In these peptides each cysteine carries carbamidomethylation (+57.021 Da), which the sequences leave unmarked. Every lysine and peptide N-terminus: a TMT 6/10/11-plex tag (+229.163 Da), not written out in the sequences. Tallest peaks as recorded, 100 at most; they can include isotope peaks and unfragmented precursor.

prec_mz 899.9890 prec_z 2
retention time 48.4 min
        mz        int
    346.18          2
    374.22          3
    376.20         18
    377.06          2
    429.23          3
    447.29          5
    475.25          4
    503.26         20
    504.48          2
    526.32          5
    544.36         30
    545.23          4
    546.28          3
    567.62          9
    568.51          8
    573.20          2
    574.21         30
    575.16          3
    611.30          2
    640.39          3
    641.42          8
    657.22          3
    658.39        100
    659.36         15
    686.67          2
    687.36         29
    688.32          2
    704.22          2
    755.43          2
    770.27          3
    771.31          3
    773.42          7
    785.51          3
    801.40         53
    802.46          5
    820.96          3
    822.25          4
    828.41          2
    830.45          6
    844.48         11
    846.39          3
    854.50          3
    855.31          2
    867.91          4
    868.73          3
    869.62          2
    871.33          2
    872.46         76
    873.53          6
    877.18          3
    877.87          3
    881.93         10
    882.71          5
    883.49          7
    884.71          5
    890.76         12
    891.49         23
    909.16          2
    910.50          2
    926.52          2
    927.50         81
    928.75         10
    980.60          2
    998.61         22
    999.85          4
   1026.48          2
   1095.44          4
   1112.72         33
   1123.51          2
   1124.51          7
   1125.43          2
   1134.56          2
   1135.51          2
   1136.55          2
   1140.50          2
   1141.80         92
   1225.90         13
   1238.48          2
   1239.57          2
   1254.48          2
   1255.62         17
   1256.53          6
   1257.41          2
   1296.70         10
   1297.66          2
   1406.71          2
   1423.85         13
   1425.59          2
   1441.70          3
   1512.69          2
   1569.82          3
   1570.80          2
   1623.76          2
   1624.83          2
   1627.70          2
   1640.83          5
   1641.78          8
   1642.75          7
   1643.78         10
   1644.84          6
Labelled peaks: a2 = 346.18, b2 = 374.22, y1 = 376.20, y1+i = 377.06, y2-H2O = 429.23, y2 = 447.29, a3 = 475.25, b3 = 503.26, y3-H2O = 526.32, y3 = 544.36, y3+i = 545.23, b4 = 574.21, b4+i = 575.16, y4-NH3 = 641.42, y4 = 658.39, b5 = 687.36, b5+i = 688.32, y5-H2O = 755.43, b6 = 801.40, b6+i = 802.46, y6 = 830.45, a7 = 844.48, b7-H2O = 854.50, b7-H2O+i = 855.31, b7 = 872.46, b7+i = 873.53, precursor-H2O^2 = 890.76, y7-NH3 = 910.50, y7 = 927.50, y8-H2O = 980.60, y8 = 998.61, b9 = 1026.48, y9 = 1112.72, b10-H2O = 1123.51, b10-NH3 = 1124.51, b10-NH3+i = 1125.43, b11-NH3 = 1238.48, b11-NH3+i = 1239.57, b11 = 1255.62, b11+i = 1256.53, y11 = 1296.70, y11+i = 1297.66, b13-NH3 = 1406.71, b13 = 1423.85, y13 = 1512.69
Best candidate: GSEAINAPGDNPAK
How sure: near certain, 99%
Modified residues: only the fixed ones | Chemical formula: C71[13C]8H129N19[15N]2O26 | Error: +0.4 ppm | Explained intensity: 66% | Bonds covered: 13 of 13 | Protein's organism: Homo sapiens | Neutral mass: 1797.963 Da

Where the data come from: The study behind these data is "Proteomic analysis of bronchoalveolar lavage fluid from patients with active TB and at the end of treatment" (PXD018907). Sampled organism(s): Homo sapiens. Sample details: material: bronchoalveolar lavage fluid supernatant; mixed groups: active TB pretreatment and end of treatment in one TMT set; extract: albumin and IgG depleted, C18 StageTip fractionated peptides; fraction: fraction 2. The proteins were cleaved with trypsin. Instrument: Orbitrap Fusion Lumos, CID. Fragment m/z values are accurate only to about 0.5.